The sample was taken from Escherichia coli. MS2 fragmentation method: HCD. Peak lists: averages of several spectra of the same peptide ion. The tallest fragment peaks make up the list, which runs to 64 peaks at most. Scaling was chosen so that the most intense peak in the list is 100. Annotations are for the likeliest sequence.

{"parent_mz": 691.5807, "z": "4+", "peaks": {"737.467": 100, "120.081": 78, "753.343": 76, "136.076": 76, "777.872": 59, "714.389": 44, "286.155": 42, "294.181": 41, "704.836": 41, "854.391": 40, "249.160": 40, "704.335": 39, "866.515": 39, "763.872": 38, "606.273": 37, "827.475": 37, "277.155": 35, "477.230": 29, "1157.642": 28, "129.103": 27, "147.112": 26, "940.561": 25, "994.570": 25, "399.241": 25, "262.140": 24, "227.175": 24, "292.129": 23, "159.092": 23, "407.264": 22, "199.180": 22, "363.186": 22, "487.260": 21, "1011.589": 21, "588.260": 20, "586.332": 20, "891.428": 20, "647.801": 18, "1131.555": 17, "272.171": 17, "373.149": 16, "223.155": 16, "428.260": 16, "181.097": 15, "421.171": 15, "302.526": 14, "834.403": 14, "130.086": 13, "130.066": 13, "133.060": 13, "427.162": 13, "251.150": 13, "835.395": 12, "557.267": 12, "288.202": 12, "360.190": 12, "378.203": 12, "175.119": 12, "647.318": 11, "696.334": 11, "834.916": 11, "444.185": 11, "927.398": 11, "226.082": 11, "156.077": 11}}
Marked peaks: y1 +K (147.112), y2 +D (262.140), y3 +T (363.186), y4 +N (477.230), y5 +E (606.273), y6 +F (753.343), y7 +T (854.391), b2 +IY (277.155), b3 +T (378.203), b11^2+ (647.318), b12^2+ +N (704.335), b13^2+ +F (777.872), b14^2+ +L (834.403), b15^2+ +N (891.428), y1-H2O (129.103), y1-NH3 (130.086), y5-H2O (588.260), b3-H2O (360.190), a2 (249.160), internal LH-CO (223.155), internal LH (251.150), imm. F (120.081), imm. Y (136.076), b12^2+ isotope (704.836), b14^2+ isotope (834.916)
Candidate sequences: {"IYTLHGVEQHDNFLNQTFENTDK": 0.99}
Modifications: none | Calculated monoisotopic mass: 2762.2936 Da | Share of listed intensity explained: 47%